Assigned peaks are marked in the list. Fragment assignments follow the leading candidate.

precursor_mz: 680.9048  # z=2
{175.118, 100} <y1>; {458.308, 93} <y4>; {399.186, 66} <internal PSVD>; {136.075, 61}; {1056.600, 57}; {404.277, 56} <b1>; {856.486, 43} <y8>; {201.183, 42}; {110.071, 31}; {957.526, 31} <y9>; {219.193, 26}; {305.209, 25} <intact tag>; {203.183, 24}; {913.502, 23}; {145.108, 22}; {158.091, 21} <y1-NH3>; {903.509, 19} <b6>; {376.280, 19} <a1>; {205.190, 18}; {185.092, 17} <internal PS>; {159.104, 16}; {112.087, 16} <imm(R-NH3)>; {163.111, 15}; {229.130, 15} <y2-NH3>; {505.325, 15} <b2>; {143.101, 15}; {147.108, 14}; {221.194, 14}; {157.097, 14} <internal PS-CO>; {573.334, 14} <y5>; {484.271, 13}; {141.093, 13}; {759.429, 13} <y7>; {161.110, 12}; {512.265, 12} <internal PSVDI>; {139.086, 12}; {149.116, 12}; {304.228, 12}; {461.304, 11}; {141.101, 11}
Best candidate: [+304.2054]-VTPSVDIVAR
Conf.: confident, 99%
Other possibilities: n/a
Theoretical neutral mass: 1359.8029 Da
Explained intensity: 55%
Bond coverage: 6 of 9
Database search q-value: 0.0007

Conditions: The origin of the sample is Phaeodactylum tricornutum. The protease here was trypsin. Which instrument? LTQ Orbitrap Velos.